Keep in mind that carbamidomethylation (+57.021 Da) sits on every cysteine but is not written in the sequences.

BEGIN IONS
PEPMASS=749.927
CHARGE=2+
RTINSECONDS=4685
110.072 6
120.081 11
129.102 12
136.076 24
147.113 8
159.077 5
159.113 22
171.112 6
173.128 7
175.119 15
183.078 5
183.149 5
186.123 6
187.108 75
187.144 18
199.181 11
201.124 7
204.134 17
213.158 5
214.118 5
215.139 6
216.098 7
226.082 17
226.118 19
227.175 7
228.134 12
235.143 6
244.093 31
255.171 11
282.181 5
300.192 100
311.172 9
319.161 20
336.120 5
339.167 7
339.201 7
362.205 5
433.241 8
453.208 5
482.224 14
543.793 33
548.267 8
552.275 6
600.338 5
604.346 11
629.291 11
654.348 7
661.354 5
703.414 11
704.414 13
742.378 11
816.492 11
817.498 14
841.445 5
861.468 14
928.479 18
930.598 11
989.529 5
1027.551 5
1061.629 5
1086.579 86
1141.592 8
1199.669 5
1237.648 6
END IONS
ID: SVLLPQLSLDASAGK
Probability correct: 50%
Other contenders: SVLLPQISLDASAGK - 50%
The I/L forms fit the peaks equally well.
Neutral mass: 1497.839 Da
Interpreted peaks (first sequence): y1-H2O (129.102), y1 (147.113), int(AS) (159.077), a2 (159.113), int(LS-CO) (173.128), y2-H2O (186.123), b2 (187.108), int(LL-CO) (199.181), int(LS) (201.124), y2 (204.134), int(VL) (213.158), int(SAG) (216.098), int(PQ) (226.118), int(LL) (227.175), b3-H2O (282.181), b3 (300.192), int(LPQ) (339.201), y4 (362.205), y5 (433.241), y11^2 (543.793), y6 (548.267), y12^2 (600.338), int(PQLSLD) (654.348), y7 (661.354), y9 (861.468), y10 (989.529), y11 (1086.579), y12 (1199.669)

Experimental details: Organism: Myxococcus xanthus DK 1622. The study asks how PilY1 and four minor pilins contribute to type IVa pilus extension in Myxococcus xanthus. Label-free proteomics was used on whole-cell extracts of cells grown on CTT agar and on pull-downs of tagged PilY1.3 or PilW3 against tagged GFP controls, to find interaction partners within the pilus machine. Experimental condition: strain: DK1622 derivative. The protein sample was treated with trypsin for digestion. Instrument: Q Exactive.